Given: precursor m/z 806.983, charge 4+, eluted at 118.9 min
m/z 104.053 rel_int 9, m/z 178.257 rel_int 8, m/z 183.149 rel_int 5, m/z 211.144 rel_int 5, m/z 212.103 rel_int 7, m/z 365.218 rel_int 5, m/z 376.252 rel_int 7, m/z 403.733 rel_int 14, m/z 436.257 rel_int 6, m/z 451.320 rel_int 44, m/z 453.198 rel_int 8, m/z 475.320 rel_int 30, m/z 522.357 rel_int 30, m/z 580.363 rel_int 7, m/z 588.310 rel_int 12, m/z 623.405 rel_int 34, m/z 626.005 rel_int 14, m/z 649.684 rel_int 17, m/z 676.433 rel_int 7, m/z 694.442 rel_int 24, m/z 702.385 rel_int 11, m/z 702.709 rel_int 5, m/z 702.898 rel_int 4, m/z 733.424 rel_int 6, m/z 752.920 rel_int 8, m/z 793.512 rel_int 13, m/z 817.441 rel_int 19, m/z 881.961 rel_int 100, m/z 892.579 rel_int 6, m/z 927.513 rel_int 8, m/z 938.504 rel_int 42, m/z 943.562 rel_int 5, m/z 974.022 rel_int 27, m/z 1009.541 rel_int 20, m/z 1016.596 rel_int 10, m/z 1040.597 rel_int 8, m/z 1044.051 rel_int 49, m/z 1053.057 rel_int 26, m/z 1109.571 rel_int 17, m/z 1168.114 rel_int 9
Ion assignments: {"y1 +K[+304.2071]": 451.320, "y2 +E": 580.363, "y4 2+ +PE": 403.733, "y6 +PL": 1016.596, "b1 +[+304.2071]-A": 376.252, "b2 +V": 475.320, "b6": 927.513, "b7 +I": 1040.597}
Shortlist:
#1 [+304.2071]-AVPPEEIPPAVAPSIPLLLPLPEEK[+304.2071] - 90%
Modified residues: a TMTpro tag on the N-terminus and a TMTpro tag on K25 | Monoisotopic mass: 3223.8969 Da | Intensity explained: 19% | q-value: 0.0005 | From protein: Titin (Ttn, A2ASS6) | Position in protein: 9839-9863
Probable co-eluting peptide: [+304.2071]-ITQETIRQETEEIAASMVVVATAK[+304.2071], charge 4, m/z 807.45; its peaks: y2 522.357, y3 623.405, y4 694.442, y5 793.512, y6 892.579

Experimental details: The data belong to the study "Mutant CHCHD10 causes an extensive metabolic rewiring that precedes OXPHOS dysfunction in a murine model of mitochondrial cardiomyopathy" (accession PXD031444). Sample organism: Mus musculus. Conditions of this sample: material: heart. Enzyme used for proteolysis: trypsin. Setup: Orbitrap Fusion Lumos, HCD.